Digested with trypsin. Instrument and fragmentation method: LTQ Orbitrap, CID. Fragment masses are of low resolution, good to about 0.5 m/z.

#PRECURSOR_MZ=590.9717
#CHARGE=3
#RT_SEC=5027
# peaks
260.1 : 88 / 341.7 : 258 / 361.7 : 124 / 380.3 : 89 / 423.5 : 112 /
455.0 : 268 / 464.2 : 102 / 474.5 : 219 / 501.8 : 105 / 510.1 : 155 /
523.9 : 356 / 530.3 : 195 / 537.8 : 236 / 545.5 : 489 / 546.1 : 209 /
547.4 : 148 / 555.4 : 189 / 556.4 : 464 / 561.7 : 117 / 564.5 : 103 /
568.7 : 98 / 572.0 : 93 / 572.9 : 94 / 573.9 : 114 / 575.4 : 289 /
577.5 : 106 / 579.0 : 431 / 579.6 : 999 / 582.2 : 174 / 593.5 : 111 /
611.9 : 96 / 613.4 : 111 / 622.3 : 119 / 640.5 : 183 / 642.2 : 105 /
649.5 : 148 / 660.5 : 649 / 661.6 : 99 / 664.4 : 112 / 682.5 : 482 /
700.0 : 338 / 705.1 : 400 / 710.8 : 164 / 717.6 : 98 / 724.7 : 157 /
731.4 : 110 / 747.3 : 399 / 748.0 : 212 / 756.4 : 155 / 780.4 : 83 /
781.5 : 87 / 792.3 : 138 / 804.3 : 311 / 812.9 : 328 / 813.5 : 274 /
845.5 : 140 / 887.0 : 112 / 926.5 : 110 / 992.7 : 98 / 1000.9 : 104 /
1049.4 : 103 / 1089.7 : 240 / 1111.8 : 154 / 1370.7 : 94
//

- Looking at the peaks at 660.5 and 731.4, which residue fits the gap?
  Gap 70.9: alanine (A), residue mass 71.0.

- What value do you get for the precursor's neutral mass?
  Neutral mass: 1769.893 Da; formula: (m/z − 1.00728) × 3.

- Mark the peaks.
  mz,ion
660.5,y5
545.5,y9++
682.5,b7
556.4,b11++
700.0,b13++
812.9,b15++
804.3,b15-H2O++
455.0,b9-H2O++
341.7,b7++
1089.7,y9
474.5,y4
640.5,b12-H2O++
756.4,b14++
1111.8,b11
649.5,b12++
845.5,y7
423.5,y7++
664.4,b7-H2O
926.5,b9
731.4,y6
464.2,b9++ or b5
661.6,y5 isotope
992.7,y8

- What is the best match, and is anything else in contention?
  #1 HTGPAMSPFNAWTLLK | very high

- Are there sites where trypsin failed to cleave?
  The peptide contains none.

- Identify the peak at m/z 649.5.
  m/z 649.5 is assigned as b12++, that is, the first 12 residues (HTGPAMSPFNAW), charge 2+.